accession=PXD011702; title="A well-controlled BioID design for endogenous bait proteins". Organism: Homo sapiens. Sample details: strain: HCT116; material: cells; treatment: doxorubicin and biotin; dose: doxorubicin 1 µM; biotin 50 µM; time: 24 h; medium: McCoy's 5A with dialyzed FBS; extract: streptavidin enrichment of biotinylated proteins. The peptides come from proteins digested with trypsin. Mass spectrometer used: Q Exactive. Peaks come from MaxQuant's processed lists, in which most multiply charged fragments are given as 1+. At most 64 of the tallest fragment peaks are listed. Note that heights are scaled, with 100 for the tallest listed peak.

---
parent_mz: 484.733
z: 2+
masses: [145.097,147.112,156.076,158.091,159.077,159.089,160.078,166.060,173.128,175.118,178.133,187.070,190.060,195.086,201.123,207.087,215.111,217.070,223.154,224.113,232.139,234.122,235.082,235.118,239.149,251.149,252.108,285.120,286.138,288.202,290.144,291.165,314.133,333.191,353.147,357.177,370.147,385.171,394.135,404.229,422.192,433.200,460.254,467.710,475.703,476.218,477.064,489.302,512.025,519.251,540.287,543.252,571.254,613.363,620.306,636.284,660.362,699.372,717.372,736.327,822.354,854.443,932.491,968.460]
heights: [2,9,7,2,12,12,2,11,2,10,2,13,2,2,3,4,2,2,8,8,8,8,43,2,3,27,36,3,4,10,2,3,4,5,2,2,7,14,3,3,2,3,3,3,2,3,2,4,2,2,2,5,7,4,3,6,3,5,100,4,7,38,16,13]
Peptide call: NHPTDAWK (confidence 99%)
Mods: none; Cleavages seen: 6 of 7; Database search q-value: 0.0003; Specificity: one end was not made by the enzyme
Marked peaks:
147.112 → y1
159.089 → Imm-W
224.113 → a2
235.082 → b2-NH3
252.108 → b2
314.133 → int(PTD)
333.191 → y2
385.171 → int(PTDA)
404.229 → y3
476.218 → p-NH3²⁺
519.251 → y4
620.306 → y5
636.284 → b6
822.354 → b7
968.460 → p